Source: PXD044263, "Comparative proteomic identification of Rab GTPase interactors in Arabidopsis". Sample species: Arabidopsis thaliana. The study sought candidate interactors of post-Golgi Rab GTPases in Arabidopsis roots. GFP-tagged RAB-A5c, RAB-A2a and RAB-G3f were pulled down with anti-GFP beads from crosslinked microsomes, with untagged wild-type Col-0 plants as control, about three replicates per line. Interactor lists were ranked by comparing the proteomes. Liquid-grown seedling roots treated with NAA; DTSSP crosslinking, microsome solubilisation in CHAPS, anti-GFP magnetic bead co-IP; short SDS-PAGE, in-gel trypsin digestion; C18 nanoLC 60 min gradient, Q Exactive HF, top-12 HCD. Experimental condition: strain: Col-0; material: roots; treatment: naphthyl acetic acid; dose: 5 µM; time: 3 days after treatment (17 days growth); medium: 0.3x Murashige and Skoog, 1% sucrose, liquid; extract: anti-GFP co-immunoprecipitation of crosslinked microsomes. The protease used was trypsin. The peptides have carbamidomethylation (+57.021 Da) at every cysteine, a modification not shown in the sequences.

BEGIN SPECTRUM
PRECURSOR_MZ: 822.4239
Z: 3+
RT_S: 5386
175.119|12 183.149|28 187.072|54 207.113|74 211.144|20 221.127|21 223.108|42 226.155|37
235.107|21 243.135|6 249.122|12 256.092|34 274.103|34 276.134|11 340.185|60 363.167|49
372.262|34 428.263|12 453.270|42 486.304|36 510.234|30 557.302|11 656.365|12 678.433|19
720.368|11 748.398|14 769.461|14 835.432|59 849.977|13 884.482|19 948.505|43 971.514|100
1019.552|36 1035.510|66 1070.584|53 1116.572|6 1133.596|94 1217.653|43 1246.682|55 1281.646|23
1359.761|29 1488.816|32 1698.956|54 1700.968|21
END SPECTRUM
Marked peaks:
ion	m/z
y3 +PKK	372.262
y4 +N	486.304
y6 +FD	748.398
y7 +S	835.432
y8 +L	948.505
y9 +A	1019.552
y10 +N	1133.596
y11 +L	1246.682
y12 +L	1359.761
y13 +E	1488.816
y15 +PL	1698.956
y15^2	849.977
b2 +DA	187.072
b3 +S	274.103
y10-17	1116.572
b3-18	256.092
int(PL-28)	183.149
int(SF-28)	207.113
int(PL)	211.144
int(PK)	226.155
int(SF)	235.107
int(LE)	243.135
int(PLE)	340.185
int(PLEL)	453.270
Possible peptides: {"DASYTTQPLELLNALSFDNPKK": "very strong"}
PTMs: none
Molecular formula: C110H173N27O37
Calculated monoisotopic mass: 2464.2486 Da
Precursor error: +0.5 ppm
Explained intensity: 61%
Cleavages seen: 13 of 21
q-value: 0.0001
Measured neutral mass: 2464.250 Da